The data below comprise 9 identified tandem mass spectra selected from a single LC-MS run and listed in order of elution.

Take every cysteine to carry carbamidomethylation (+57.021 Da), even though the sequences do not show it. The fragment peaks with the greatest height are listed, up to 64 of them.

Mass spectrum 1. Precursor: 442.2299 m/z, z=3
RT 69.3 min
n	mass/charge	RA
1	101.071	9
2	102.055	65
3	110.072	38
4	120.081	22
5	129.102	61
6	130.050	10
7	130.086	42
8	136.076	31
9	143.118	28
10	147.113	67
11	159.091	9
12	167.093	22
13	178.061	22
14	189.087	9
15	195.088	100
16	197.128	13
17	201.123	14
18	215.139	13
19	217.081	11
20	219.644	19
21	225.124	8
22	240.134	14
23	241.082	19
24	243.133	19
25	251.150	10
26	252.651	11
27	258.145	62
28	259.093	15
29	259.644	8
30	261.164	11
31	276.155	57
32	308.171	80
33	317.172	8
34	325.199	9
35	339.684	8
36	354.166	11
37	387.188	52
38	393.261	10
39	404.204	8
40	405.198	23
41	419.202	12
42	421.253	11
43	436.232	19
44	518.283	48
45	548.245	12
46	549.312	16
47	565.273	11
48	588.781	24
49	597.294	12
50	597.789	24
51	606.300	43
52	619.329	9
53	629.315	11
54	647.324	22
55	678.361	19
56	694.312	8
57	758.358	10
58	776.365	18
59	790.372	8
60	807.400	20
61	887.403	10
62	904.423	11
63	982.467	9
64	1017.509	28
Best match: IGHLQEELEEK
Confidence in the match: 99%
Elemental formula: C57H93N15O21 | Precursor mass error: +0.6 ppm | Residues whose order the peaks leave open: G2-H3
What each peak is: 101.071 is imm Q | 102.055 is imm E | 110.072 is imm H | 129.102 is y1-H2O | 130.086 is y1-NH3 | 143.118 is a2 | 147.113 is y1 | 167.093 is int. GH-CO | 195.088 is int. GH | 215.139 is int. EL-CO | 225.124 is int. EL-H2O | 241.082 is int. EE-H2O | 243.133 is int. EL | 251.150 is int. HL | 258.145 is y2-H2O | 259.093 is int. EE | 259.644 is y4^2+ | 276.155 is y2 | 308.171 is b3 | 339.684 is b6^2+ | 387.188 is y3-H2O | 393.261 is a4 | 404.204 is b7^2+ | 405.198 is y3 | 421.253 is b4 | 436.232 is precursor-H2O^3+ | 518.283 is y4 | 549.312 is b5 | 597.294 is y10-H2O^2+ | 597.789 is y10-NH3^2+ | 606.300 is y10^2+ | 629.315 is y5-H2O | 647.324 is y5 | 678.361 is b6 | 758.358 is y6-H2O | 776.365 is y6 | 790.372 is b7-NH3 | 807.400 is b7 | 887.403 is y7-NH3 | 904.423 is y7 | 1017.509 is y8

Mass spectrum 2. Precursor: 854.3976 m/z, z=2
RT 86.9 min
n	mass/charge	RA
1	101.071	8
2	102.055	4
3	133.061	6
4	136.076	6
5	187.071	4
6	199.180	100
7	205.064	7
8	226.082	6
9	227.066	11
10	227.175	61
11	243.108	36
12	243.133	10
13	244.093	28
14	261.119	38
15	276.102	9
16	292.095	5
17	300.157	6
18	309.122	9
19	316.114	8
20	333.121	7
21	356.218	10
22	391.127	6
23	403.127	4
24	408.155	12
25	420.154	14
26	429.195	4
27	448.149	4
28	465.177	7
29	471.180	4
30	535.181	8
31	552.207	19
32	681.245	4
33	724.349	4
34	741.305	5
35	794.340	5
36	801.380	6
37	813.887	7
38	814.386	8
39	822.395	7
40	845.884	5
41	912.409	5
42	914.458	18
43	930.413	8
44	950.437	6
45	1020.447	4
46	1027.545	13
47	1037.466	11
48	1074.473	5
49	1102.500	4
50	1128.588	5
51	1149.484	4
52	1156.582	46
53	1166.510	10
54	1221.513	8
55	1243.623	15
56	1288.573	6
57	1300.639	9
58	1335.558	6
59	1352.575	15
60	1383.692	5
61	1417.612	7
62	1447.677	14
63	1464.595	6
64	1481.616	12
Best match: LLEGEESRLESGM[Oxidation]QN
Confidence in the match: 99%
Elemental formula: C68H114N20O29S | Precursor mass error: +1.5 ppm | Residues whose order the peaks leave open: G4-E5
What each peak is: 101.071 is imm Q | 102.055 is imm E | 133.061 is y1 | 187.071 is int. EG | 199.180 is a2 | 205.064 is int. GM[Oxidation] | 227.175 is b2 | 243.108 is y2-H2O | 243.133 is int. LE | 244.093 is y2-NH3 | 261.119 is y2 | 276.102 is int. M[Oxidation]Q | 292.095 is int. SGM[Oxidation] | 300.157 is int. LEG | 316.114 is int. EGE | 333.121 is int. GM[Oxidation]Q | 356.218 is b3 | 391.127 is y3-NH3 | 408.155 is y3 | 420.154 is int. SGM[Oxidation]Q | 429.195 is int. LEGE | 448.149 is y4-NH3 | 465.177 is y4 | 535.181 is y5-NH3 | 552.207 is y5 | 681.245 is y6 | 741.305 is y13^2+ | 794.340 is y7 | 822.395 is precursor-CH4SO^2+ | 845.884 is precursor-NH3^2+ | 914.458 is b8 | 950.437 is y8 | 1020.447 is y9-NH3 | 1027.545 is b9 | 1037.466 is y9 | 1128.588 is a10 | 1149.484 is y10-NH3 | 1156.582 is b10 | 1166.510 is y10 | 1243.623 is b11 | 1288.573 is y12-CH4SO | 1300.639 is b12 | 1335.558 is y12-NH3 | 1352.575 is y12 | 1417.612 is y13-CH4SO | 1447.677 is b13 | 1464.595 is y13-NH3 | 1481.616 is y13

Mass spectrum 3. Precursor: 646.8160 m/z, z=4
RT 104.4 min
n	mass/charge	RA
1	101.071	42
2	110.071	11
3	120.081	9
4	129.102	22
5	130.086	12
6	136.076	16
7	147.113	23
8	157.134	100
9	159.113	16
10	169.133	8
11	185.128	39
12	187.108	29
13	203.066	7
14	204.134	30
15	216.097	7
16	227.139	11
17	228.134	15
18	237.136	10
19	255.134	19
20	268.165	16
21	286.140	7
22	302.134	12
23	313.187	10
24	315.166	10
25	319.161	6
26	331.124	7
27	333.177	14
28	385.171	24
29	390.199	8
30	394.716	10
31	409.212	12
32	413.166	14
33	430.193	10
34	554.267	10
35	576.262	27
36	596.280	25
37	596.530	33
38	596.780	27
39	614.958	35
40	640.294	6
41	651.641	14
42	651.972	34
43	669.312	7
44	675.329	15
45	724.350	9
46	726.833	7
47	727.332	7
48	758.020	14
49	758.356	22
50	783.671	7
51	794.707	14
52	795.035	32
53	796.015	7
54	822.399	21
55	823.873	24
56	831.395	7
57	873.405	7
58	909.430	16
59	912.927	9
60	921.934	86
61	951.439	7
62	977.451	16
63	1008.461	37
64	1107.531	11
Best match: ALQSDVQPVGHDYVEEVRNDEGK
Confidence in the match: 99%
Elemental formula: C109H170N32O41 | Precursor mass error: +5.7 ppm | Residues whose order the peaks leave open: A1-L2, S4-Q7, G10-H11, D12-E16, V17-D20
What each peak is: 101.071 is imm Q | 110.071 is imm H | 129.102 is y1-H2O | 130.086 is y1-NH3 | 136.076 is imm Y | 147.113 is y1 | 157.134 is a2 | 185.128 is b2 | 187.108 is y2-NH3 | 203.066 is int. SD | 204.134 is y2 | 216.097 is int. QS | 228.134 is int. VQ | 302.134 is int. SDV | 313.187 is b3 | 315.166 is y3-H2O | 331.124 is int. QSD | 333.177 is y3 | 409.212 is y7^2+ | 430.193 is y4-H2O | 614.958 is y16^3+ | 726.833 is y12^2+ | 727.332 is y12^2+ isotope | 758.020 is y20^3+ | 758.356 is y20^3+ isotope | 822.399 is b8-NH3 | 823.873 is y14^2+ | 873.405 is y15^2+ | 912.927 is y16-H2O^2+ | 921.934 is y16^2+ | 977.451 is y17-NH3^2+

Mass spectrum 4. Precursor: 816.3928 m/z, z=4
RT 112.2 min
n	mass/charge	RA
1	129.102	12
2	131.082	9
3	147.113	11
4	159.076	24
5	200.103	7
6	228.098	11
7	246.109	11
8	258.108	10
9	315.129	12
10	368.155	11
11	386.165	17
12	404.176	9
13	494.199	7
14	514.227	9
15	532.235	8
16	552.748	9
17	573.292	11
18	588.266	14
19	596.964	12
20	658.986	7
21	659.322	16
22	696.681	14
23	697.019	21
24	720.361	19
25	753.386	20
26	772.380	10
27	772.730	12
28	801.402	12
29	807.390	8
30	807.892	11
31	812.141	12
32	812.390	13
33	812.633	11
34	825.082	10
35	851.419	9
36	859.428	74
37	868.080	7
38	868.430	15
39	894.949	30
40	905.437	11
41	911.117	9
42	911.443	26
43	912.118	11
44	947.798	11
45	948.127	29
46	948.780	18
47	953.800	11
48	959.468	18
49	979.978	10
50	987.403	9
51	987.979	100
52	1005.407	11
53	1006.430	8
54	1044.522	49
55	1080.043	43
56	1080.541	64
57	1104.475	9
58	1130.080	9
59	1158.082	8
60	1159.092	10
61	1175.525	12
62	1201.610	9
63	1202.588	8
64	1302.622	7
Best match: TGSSAQEEASGVALGEAPDHSYESLRVTSAQK
Confidence in the match: 99%
Elemental formula: C135H216N40O54 | Precursor mass error: +1.1 ppm | Residues whose order the peaks leave open: T1-G2, S4-A5, P18-D19, H20-Q31
What each peak is: 129.102 is y1-H2O | 131.082 is a2 | 147.113 is y1 | 159.076 is b2 | 200.103 is int. AQ | 228.098 is b3-H2O | 246.109 is b3 | 258.108 is int. QE | 315.129 is b4-H2O | 386.165 is b5-H2O | 404.176 is b5 | 514.227 is b6-H2O | 532.235 is b6 | 573.292 is y15^3+ | 596.964 is y16^3+ | 658.986 is y18^3+ | 659.322 is y18^3+ isotope | 696.681 is y19^3+ | 697.019 is y19^3+ isotope | 720.361 is y20^3+ | 753.386 is y13^2+ | 772.380 is y22^3+ | 801.402 is y23^3+ | 812.141 is precursor-NH3^4+ | 812.390 is precursor-NH3^4+ isotope | 825.082 is y24^3+ | 859.428 is y15^2+ | 894.949 is y16^2+ | 911.117 is y26^3+ | 911.443 is y26^3+ isotope | 953.800 is y27^3+ | 959.468 is y17^2+ | 987.403 is b11-H2O | 987.979 is y18^2+ | 1005.407 is b11 | 1044.522 is y19^2+ | 1080.043 is y20^2+ | 1080.541 is y20^2+ isotope | 1104.475 is b12 | 1158.082 is y22^2+ | 1175.525 is b13 | 1201.610 is y23^2+

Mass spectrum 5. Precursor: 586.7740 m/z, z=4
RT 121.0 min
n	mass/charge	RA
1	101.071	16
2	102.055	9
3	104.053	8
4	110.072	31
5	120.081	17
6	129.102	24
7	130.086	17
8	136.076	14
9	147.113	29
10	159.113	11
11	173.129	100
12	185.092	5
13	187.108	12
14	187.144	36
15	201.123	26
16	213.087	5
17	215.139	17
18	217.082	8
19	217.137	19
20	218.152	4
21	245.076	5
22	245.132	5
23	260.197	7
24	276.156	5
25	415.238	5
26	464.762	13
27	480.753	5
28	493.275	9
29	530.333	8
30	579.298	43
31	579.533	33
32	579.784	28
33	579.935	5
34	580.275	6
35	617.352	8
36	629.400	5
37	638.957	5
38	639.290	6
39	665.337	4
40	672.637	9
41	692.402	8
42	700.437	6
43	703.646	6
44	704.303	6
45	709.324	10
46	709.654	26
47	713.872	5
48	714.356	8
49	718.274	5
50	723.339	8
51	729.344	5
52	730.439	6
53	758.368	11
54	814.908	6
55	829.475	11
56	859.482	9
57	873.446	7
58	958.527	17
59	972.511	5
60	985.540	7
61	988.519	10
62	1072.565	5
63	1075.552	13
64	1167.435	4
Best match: SLQTDEDEHSIEMHLPYTAK
Confidence in the match: 90%
Elemental formula: C100H154N26O37S | Precursor mass error: -0.9 ppm | Residues whose order the peaks leave open: S1-L2, D5-E8, H9-E12, L15-T18
What each peak is: 101.071 is imm Q | 102.055 is imm E | 104.053 is imm M | 110.072 is imm H | 129.102 is y1-H2O | 130.086 is y1-NH3 | 136.076 is imm Y | 147.113 is y1 | 173.129 is a2 | 201.123 is b2 | 218.152 is y2 | 415.238 is y7^2+ | 480.753 is y8^2+ | 638.957 is y16^3+ | 639.290 is y16^3+ isotope | 672.637 is y17^3+ | 692.402 is y6 | 709.654 is b18^3+ | 713.872 is y12^2+

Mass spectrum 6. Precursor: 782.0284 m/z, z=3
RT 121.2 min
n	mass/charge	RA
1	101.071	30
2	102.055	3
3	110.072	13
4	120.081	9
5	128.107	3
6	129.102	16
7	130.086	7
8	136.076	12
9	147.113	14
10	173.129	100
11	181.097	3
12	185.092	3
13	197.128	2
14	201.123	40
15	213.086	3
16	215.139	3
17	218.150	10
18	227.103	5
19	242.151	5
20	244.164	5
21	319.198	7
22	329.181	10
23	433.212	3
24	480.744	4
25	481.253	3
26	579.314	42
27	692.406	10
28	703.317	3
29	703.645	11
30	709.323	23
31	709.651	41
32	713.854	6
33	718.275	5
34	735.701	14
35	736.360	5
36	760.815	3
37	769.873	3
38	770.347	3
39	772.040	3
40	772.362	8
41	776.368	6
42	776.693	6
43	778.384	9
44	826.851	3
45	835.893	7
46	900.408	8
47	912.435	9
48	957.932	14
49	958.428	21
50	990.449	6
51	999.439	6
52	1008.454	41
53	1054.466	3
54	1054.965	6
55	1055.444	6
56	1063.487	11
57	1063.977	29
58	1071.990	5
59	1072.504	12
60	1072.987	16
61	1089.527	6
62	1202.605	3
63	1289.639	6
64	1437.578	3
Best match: SLQTDEDEHSIEMHLPYTAK
Confidence in the match: 99%
Elemental formula: C100H154N26O37S | Precursor mass error: -2.4 ppm | Residues whose order the peaks leave open: S1-L2, M13-H14, P16-Y17
What each peak is: 101.071 is imm Q | 102.055 is imm E | 110.072 is imm H | 129.102 is y1-H2O | 130.086 is y1-NH3 | 136.076 is imm Y | 147.113 is y1 | 173.129 is a2 | 201.123 is b2 | 218.150 is y2 | 242.151 is int. LQ | 319.198 is y3 | 329.181 is b3 | 480.744 is y8^2+ | 579.314 is y5 | 692.406 is y6 | 713.854 is y12^2+ | 769.873 is y13-NH3^2+ | 776.368 is precursor-NH3^3+ | 778.384 is y13^2+ | 826.851 is b14^2+ | 835.893 is y14^2+ | 900.408 is y15^2+ | 957.932 is y16^2+ | 958.428 is y16^2+ isotope | 999.439 is y17-H2O^2+ | 1008.454 is y17^2+ | 1054.965 is b18-H2O^2+ | 1055.444 is b9 | 1063.487 is y18-H2O^2+ | 1063.977 is b18^2+ | 1072.504 is y18^2+ | 1089.527 is y9 | 1202.605 is y10 | 1289.639 is y11

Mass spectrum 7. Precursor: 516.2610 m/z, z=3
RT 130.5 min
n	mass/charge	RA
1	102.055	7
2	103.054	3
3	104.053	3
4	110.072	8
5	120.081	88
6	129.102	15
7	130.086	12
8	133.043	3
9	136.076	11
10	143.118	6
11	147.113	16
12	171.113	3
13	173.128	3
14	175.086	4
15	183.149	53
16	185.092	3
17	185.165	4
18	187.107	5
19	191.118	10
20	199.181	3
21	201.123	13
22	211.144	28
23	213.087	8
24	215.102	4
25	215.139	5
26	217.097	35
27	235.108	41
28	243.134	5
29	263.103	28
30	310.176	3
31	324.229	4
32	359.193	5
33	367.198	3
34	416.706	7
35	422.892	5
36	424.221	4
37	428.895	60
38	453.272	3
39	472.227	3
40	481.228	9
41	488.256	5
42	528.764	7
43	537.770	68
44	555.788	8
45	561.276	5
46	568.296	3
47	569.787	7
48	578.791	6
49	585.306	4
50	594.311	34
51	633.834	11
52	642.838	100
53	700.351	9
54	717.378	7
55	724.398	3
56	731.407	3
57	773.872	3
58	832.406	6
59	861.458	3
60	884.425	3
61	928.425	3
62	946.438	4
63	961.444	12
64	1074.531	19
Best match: FDPIIEDRHGGYK
Confidence in the match: 99%
Elemental formula: C70H103N19O21 | Precursor mass error: +2.3 ppm | Residues whose order the peaks leave open: none
What each peak is: 102.055 is imm E | 110.072 is imm H | 120.081 is imm F | 129.102 is y1-H2O | 130.086 is y1-NH3 | 136.076 is imm Y | 147.113 is y1 | 183.149 is int. PI-CO | 185.092 is int. DP-CO | 211.144 is int. PI | 213.087 is int. DP | 215.139 is int. IE-CO | 235.108 is a2 | 243.134 is int. IE | 263.103 is b2 | 310.176 is y2 | 324.229 is int. PII | 359.193 is y6^2+ | 367.198 is y3 | 416.706 is y7^2+ | 424.221 is y4 | 428.895 is y11^3+ | 453.272 is int. PIIE | 472.227 is y8-H2O^2+ | 481.228 is y8^2+ | 528.764 is y9-H2O^2+ | 537.770 is y9^2+ | 561.276 is y5 | 568.296 is int. PIIED | 585.306 is y10-H2O^2+ | 594.311 is y10^2+ | 633.834 is y11-H2O^2+ | 642.838 is y11^2+ | 700.351 is y12^2+ | 717.378 is y6 | 724.398 is int. PIIEDR | 832.406 is y7 | 961.444 is y8 | 1074.531 is y9

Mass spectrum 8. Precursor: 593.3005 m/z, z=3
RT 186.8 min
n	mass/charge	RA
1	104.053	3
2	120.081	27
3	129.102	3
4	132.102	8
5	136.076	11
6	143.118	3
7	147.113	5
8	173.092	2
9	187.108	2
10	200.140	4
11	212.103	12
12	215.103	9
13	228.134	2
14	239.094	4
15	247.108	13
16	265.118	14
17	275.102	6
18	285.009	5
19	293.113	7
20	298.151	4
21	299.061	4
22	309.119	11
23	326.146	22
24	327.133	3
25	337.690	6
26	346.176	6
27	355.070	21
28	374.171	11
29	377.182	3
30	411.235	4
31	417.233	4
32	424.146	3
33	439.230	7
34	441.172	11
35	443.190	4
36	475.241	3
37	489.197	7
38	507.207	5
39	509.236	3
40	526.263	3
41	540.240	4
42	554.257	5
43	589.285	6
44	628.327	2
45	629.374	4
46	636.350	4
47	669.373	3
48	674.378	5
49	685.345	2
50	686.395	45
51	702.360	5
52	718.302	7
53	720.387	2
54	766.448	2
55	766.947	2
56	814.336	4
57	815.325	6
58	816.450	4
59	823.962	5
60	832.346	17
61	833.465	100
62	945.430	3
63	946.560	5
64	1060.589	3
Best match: EYVDPNNIFGNRNLL
Confidence in the match: 99%
Elemental formula: C79H120N22O25 | Precursor mass error: +0.1 ppm | Residues whose order the peaks leave open: E1-Y2, V3-D4, P5-N6, N11-L14
What each peak is: 120.081 is imm F | 132.102 is y1 | 136.076 is imm Y | 187.108 is int. VD-CO | 200.140 is int. NI-CO | 212.103 is int. PN | 215.103 is int. VD | 228.134 is int. NI | 265.118 is a2 | 275.102 is b2-H2O | 293.113 is b2 | 326.146 is int. PNN | 374.171 is b3-H2O | 417.233 is y7^2+ | 439.230 is int. PNNI | 441.172 is int. DPNN | 475.241 is int. FGNR | 489.197 is b4-H2O | 507.207 is b4 | 629.374 is y5 | 636.350 is y11^2+ | 669.373 is y6-NH3 | 685.345 is y12-NH3^2+ | 686.395 is y6 | 718.302 is b6 | 814.336 is b7-H2O | 815.325 is b7-NH3 | 832.346 is b7 | 833.465 is y7 | 945.430 is b8 | 1060.589 is y9

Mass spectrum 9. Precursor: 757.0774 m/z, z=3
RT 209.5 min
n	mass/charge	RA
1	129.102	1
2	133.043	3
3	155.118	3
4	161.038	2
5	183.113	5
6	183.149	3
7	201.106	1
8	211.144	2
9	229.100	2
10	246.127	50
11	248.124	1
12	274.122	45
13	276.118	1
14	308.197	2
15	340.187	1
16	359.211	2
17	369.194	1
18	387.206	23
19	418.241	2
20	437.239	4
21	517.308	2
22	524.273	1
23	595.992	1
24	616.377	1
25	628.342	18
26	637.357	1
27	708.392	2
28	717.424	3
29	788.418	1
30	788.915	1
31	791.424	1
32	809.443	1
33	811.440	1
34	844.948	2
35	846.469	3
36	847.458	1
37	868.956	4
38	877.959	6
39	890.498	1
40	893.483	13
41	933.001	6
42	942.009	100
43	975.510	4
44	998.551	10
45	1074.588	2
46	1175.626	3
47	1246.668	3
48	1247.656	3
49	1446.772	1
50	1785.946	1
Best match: CLLPPLESLATVEETVVRDK
Confidence in the match: 99%
Elemental formula: C99H169N25O33S | Precursor mass error: +3.0 ppm | Residues whose order the peaks leave open: C1-L2, P5-L6, S8-L9, R18-K20
What each peak is: 129.102 is y1-H2O | 133.043 is a1 | 183.149 is int. LP-CO | 211.144 is int. LP | 246.127 is a2 | 274.122 is b2 | 308.197 is int. LPP | 340.187 is int. PLE | 369.194 is b3-H2O | 387.206 is b3 | 418.241 is y3 | 437.239 is int. PPLE | 517.308 is y4 | 524.273 is int. PPLES | 616.377 is y5 | 628.342 is y17^3+ | 637.357 is int. PPLESL | 717.424 is y6 | 788.418 is y14^2+ | 788.915 is y14^2+ isotope | 846.469 is y7 | 893.483 is y16^2+ | 933.001 is y17-H2O^2+ | 942.009 is y17^2+ | 975.510 is y8 | 998.551 is y18^2+ | 1074.588 is y9 | 1175.626 is y10 | 1246.668 is y11 | 1446.772 is y13 | 1785.946 is y16

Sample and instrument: Origin (species): Homo sapiens. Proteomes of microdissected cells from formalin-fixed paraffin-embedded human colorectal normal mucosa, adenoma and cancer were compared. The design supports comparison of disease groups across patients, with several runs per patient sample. Fragmentation technique: HCD.